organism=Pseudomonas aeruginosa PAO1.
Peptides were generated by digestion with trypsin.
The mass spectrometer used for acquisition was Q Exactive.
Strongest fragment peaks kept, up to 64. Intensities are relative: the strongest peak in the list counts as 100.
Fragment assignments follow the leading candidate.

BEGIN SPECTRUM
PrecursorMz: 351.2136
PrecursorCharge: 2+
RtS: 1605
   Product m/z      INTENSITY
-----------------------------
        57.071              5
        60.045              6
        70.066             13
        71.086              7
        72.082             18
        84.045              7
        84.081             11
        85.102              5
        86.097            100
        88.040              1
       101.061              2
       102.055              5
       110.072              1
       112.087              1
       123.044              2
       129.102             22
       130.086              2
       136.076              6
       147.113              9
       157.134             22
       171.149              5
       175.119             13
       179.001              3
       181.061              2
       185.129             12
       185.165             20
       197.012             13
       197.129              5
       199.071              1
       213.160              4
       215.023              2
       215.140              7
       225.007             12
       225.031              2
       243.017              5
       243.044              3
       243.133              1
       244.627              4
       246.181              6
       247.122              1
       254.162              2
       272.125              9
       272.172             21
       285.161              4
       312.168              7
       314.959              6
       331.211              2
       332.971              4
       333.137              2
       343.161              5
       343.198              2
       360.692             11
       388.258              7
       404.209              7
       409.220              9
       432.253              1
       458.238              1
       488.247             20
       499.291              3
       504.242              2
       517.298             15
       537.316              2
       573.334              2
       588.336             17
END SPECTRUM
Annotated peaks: 147.113 y_1 +K | 246.181 y_2 +V | 388.258 y_4 +AA | 517.298 y_5 +E | 588.336 y_6 +A | 185.129 b_2 +LA | 129.102 y_1-H2O | 130.086 y_1-NH3 | 499.291 y_5-H2O | 157.134 a_2 | 272.125 int(AEA) | 343.161 int(AEAA) | 72.082 imm(V) | 84.045 imm(E-H2O) | 84.081 imm(K-NH3) | 86.097 imm(L/I) | 102.055 imm(E)
Putative peptide: LAEAAVK
Match confidence: 0.98
Other contenders: none close
Modifications: none
Chemical formula: C31H56N8O10
Calculated monoisotopic mass: 700.4119 Da
Precursor mass error: +1.0 ppm
Explained intensity: 51%
Neutral mass: 700.413 Da
Stretches of unproven order: none